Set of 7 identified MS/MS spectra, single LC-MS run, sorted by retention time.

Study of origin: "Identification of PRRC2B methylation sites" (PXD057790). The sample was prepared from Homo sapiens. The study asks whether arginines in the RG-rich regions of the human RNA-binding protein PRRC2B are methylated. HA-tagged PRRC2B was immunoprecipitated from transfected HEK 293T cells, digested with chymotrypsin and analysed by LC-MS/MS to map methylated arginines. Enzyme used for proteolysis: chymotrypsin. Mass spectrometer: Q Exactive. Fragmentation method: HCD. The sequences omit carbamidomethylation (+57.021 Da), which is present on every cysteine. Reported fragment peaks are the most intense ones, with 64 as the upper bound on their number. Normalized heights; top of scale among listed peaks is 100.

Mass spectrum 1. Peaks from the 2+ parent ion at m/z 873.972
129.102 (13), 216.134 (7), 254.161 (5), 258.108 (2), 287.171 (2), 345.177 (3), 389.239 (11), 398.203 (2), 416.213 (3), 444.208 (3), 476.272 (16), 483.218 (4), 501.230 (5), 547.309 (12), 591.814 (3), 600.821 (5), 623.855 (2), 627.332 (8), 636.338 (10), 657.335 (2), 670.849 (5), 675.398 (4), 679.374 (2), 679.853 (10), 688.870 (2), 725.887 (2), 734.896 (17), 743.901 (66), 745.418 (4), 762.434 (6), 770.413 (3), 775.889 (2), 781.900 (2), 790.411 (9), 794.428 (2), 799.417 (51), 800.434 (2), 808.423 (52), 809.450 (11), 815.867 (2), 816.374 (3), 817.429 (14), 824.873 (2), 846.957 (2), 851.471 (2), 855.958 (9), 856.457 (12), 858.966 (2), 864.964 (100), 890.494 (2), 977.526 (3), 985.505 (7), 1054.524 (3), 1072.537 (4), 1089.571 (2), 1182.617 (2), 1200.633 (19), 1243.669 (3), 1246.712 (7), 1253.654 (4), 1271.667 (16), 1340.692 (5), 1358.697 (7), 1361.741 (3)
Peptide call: EQKDRLSQSKASKEL
Confidence: 99%
Monoisotopic mass: 1745.9272 Da
Bonds covered: 14 of 14
Protein: Eukaryotic translation initiation factor 3 subunit B (EIF3B, P55884)
Taxon: Homo sapiens
Order taken from the database: none
Assignments: 864.964 is precursor-H2O²⁺ | 743.901 is b13²⁺ | 808.423 is b14²⁺ | 799.417 is b14-H2O²⁺ | 1200.633 is b10 | 734.896 is b13-H2O²⁺ | 1271.667 is b11 | 476.272 is y4 | 547.309 is y5 | 809.450 is y14²⁺ | 389.239 is y3 | 679.853 is b12²⁺ | 636.338 is b11²⁺ | 627.332 is b11-H2O²⁺ | 216.134 is int. SK | 985.505 is b8 | 1246.712 is y11 | 1358.697 is b12 | 762.434 is y7 | 1340.692 is b12-H2O | 670.849 is b12-H2O²⁺ | 600.821 is b10²⁺ | 501.230 is b4 | 1072.537 is b9 | 483.218 is b4-H2O | 1253.654 is b11-H2O | 745.418 is y13²⁺ | 675.398 is y6 | 770.413 is b6 | 591.814 is b10-H2O²⁺ | 416.213 is int. LSQS | 1054.524 is b9-H2O | 345.177 is int. SKE | 977.526 is y9 | 1243.669 is a11 | 1361.741 is y12 | 287.171 is int. SKA | 657.335 is b5 | 1182.617 is b10-H2O | 623.855 is y11²⁺ | 258.108 is b2 | 890.494 is y8

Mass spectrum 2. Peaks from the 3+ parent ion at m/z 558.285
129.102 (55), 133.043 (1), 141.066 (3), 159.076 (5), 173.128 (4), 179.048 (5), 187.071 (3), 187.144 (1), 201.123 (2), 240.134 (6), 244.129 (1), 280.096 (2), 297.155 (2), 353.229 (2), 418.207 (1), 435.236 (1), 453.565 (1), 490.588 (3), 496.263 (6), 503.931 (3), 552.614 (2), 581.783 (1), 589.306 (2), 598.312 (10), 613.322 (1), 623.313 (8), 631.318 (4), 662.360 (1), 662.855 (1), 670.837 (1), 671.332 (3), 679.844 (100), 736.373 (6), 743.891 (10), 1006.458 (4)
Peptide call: GEKPVRPGGGDTSPRY
Confidence: 90%
Monoisotopic mass: 1671.8329 Da
Bonds covered: 7 of 15
Protein: Protein PRRC2B (PRRC2B, Q5JSZ5)
Taxon: Homo sapiens
Order taken from the database: G1-E2, P7-D11, T12-S13, P14-Y16
Assignments: 679.844 is y13²⁺ | 743.891 is y14²⁺ | 623.313 is y5 | 496.263 is y14³⁺ | 159.076 is a2 | 1006.458 is y10 | 631.318 is y12²⁺ | 187.071 is b2 | 671.332 is y13-NH3²⁺ | 353.229 is int. PVR | 552.614 is precursor-NH3³⁺ | 297.155 is b3-H2O | 581.783 is y11²⁺ | 435.236 is y3 | 453.565 is y13³⁺ | 418.207 is y3-NH3 | 670.837 is y13-H2O²⁺

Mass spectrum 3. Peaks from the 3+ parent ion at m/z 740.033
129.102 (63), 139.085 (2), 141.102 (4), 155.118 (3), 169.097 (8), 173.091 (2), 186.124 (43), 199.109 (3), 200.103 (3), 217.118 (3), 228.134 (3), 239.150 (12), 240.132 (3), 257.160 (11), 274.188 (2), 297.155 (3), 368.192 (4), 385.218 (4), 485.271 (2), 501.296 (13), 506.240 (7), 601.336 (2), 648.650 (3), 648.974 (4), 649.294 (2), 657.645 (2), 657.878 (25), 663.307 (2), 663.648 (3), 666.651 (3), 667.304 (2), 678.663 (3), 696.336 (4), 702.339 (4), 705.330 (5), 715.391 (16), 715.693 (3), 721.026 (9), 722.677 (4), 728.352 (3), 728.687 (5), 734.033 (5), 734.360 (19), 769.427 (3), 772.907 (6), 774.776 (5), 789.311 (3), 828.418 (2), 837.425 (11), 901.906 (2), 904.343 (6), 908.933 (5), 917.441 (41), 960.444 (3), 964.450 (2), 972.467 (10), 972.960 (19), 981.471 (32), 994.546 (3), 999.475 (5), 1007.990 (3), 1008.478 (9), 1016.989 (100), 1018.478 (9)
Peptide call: GKAQCEDDLAEKRRSNEVL
Confidence: 99%
Monoisotopic mass: 2217.0808 Da
Bonds covered: 10 of 18
Protein: Aspartyl/asparaginyl beta-hydroxylase (ASPH, Q12797)
Taxon: Homo sapiens
Order taken from the database: A10-E11, K12-L19
Assignments: 1016.989 is y17²⁺ | 186.124 is b2 | 917.441 is y15²⁺ | 981.471 is y16²⁺ | 657.878 is y11²⁺ | 972.960 is y16-NH3²⁺ | 734.360 is precursor-NH3³⁺ | 715.391 is y12²⁺ | 501.296 is y8²⁺ | 239.150 is b3-H2O | 837.425 is y14²⁺ | 257.160 is b3 | 972.467 is y16-H2O²⁺ | 721.026 is y18³⁺ | 1008.478 is y17-NH3²⁺ | 169.097 is b2-NH3 | 772.907 is y13²⁺ | 904.343 is b8 | 734.033 is precursor-H2O³⁺ | 908.933 is y15-NH3²⁺ | 385.218 is b4 | 368.192 is b4-NH3 | 200.103 is int. AQ | 1007.990 is y17-H2O²⁺ | 789.311 is b7 | 240.132 is b3-NH3 | 601.336 is y10²⁺ | 828.418 is y14-H2O²⁺

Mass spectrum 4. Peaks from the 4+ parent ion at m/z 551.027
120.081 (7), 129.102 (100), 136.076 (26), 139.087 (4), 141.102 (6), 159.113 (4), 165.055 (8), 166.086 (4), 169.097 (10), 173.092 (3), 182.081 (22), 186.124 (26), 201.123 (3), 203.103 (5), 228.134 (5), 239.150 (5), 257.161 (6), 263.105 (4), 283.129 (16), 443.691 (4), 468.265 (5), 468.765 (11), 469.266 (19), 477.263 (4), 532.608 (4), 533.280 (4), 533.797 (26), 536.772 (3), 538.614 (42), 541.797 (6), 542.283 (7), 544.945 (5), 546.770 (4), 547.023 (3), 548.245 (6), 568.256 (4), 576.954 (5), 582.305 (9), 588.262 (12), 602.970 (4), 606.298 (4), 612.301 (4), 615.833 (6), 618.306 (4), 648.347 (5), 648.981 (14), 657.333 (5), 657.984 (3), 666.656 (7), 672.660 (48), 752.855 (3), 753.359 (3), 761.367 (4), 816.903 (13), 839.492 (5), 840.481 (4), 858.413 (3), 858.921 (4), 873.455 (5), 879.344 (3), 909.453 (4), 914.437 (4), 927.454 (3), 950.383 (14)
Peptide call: GKATDDFREDGRLVEKTTY
Confidence: 90%
Monoisotopic mass: 2200.0760 Da
Bonds covered: 9 of 18
Protein: Pseudouridylate synthase TRUB2, mitochondrial (TRUB2, O95900)
Taxon: Homo sapiens
Order taken from the database: T4-D5, F7-D10, G11-K16
Assignments: 672.660 is y17³⁺ | 538.614 is y13³⁺ | 186.124 is b2 | 533.797 is y9²⁺ | 136.076 is Y immonium | 182.081 is y1 | 283.129 is y2 | 648.981 is y16³⁺ | 588.262 is b6 | 169.097 is b2-NH3 | 582.305 is y10-H2O²⁺ | 120.081 is b3-H2O²⁺ | 548.245 is int. DFRE | 257.161 is b3 | 203.103 is int. TT | 576.954 is y14³⁺ | 239.150 is b3-H2O | 909.453 is b16²⁺ | 568.256 is b10²⁺ | 546.770 is precursor-NH3⁴⁺ | 547.023 is precursor-NH3⁴⁺+i | 536.772 is y18⁴⁺ | 173.092 is int. AT

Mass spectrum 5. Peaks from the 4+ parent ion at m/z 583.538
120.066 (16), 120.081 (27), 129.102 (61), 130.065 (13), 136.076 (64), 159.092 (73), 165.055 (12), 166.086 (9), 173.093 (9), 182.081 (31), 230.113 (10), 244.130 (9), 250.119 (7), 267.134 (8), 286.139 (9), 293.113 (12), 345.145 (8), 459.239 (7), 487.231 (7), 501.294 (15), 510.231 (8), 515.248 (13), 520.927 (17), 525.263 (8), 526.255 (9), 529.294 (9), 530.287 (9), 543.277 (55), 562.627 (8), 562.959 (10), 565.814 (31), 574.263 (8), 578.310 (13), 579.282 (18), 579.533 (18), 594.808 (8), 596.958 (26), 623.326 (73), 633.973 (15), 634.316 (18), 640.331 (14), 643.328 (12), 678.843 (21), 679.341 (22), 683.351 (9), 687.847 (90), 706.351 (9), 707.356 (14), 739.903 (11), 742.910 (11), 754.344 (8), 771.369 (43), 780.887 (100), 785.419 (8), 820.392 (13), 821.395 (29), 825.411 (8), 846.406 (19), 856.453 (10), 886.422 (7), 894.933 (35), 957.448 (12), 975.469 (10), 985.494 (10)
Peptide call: KDGIEPMWEDEKNKRGGRW
Confidence: 90%
Monoisotopic mass: 2330.1226 Da
Bonds covered: 8 of 18
Protein: Eukaryotic translation initiation factor 4E (EIF4E, P06730)
Taxon: Homo sapiens
Order taken from the database: K1-D2, G3-E5, K12-W19
Assignments: 780.887 is y12²⁺ | 687.847 is y11²⁺ | 623.326 is y10²⁺ | 159.092 is W immonium | 543.277 is b5 | 771.369 is b7 | 894.933 is y14²⁺ | 565.814 is y9²⁺ | 596.958 is y14³⁺ | 679.341 is y11-NH3²⁺ | 678.843 is y11-H2O²⁺ | 846.406 is y13²⁺ | 579.282 is precursor-NH3⁴⁺ | 579.533 is precursor-NH3⁴⁺+i | 520.927 is y12³⁺ | 501.294 is y8²⁺ | 640.331 is b6 | 957.448 is b8 | 856.453 is y7-NH3 | 244.130 is b2 | 286.139 is int. DGI | 526.255 is b5-NH3 | 754.344 is b7-NH3 | 525.263 is b5-H2O | 886.422 is y14-NH3²⁺

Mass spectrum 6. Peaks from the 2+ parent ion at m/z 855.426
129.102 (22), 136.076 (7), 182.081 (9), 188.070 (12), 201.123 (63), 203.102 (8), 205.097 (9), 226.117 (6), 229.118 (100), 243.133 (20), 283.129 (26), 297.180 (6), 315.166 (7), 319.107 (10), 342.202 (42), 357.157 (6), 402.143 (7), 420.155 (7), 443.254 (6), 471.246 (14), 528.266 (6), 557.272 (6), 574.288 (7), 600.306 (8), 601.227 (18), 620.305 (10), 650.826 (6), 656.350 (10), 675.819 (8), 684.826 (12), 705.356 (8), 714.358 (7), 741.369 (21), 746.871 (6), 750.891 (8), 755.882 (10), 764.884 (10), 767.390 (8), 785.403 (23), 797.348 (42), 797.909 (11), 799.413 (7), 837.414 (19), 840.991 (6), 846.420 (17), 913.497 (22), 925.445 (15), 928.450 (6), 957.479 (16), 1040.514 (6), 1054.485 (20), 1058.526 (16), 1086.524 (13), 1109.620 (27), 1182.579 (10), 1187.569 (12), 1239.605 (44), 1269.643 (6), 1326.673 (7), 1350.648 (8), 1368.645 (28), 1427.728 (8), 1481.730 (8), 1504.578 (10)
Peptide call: DLLEGKEKPVCGTTY
Confidence: 99%
Monoisotopic mass: 1708.8342 Da
Bonds covered: 13 of 14
Protein: Caprin-1 (CAPRIN1, Q14444)
Taxon: Homo sapiens
Order taken from the database: P9-V10
Assignments: 229.118 is b2 | 201.123 is a2 | 1239.605 is y11 | 797.348 is y7 | 342.202 is b3 | 1368.645 is y12 | 1109.620 is b10 | 283.129 is y2 | 785.403 is b7 | 913.497 is b8 | 741.369 is y13²⁺ | 243.133 is int. LE | 1054.485 is y9 | 601.227 is y5 | 846.420 is precursor-H2O²⁺ | 925.445 is y8 | 471.246 is b4 | 684.826 is y12²⁺ | 797.909 is y14²⁺ | 319.107 is int. CGT | 755.882 is b14-H2O²⁺ | 764.884 is b14²⁺ | 620.305 is y11²⁺ | 1182.579 is y10 | 182.081 is y1 | 1427.728 is b13 | 705.356 is b13-H2O²⁺ | 1481.730 is y13 | 767.390 is b7-H2O | 203.102 is int. TT | 675.819 is y12-H2O²⁺ | 1326.673 is b12 | 136.076 is Y immonium | 420.155 is int. CGTT | 315.166 is int. EGK | 714.358 is b13²⁺ | 357.157 is int. PVC | 528.266 is b5 | 1269.643 is b11

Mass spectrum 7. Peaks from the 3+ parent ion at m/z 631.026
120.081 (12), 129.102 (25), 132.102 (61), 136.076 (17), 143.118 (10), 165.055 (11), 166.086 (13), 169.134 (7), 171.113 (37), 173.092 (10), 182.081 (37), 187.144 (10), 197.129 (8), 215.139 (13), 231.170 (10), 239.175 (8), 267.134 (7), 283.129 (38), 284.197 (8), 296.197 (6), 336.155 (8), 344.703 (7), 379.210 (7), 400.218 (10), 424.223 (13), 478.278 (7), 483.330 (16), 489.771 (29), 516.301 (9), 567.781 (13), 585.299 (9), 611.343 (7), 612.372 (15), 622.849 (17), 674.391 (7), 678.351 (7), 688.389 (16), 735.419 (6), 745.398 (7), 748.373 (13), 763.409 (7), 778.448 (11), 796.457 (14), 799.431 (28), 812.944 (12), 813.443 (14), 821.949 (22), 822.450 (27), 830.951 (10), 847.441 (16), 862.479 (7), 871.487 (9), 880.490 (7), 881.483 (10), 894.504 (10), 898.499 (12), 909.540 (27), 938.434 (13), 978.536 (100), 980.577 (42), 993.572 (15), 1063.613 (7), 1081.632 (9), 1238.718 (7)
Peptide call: LTVKDNQVVQLHPSTVL
Confidence: 99%
Monoisotopic mass: 1890.0575 Da
Bonds covered: 8 of 16
Protein: ATP-dependent RNA helicase DHX15 (DHX15, O43143)
Taxon: Homo sapiens
Order taken from the database: L1-T2, V3-Q7, Q10-L11, P13-T15
Assignments: 132.102 is y1 | 799.431 is b7 | 822.450 is b15-H2O²⁺+i | 821.949 is b15-H2O²⁺ | 688.389 is b12²⁺ | 993.572 is y9 | 215.139 is b2 | 898.499 is b8 | 231.170 is y2 | 830.951 is b15²⁺ | 894.504 is y8 | 400.218 is b7²⁺ | 187.144 is a2 | 871.487 is b16-H2O²⁺ | 516.301 is y5 | 197.129 is b2-H2O | 880.490 is b16²⁺ | 478.278 is int. VQLH | 611.343 is b11-NH3²⁺ | 379.210 is int. QLH | 1238.718 is b11 | 296.197 is b3-H2O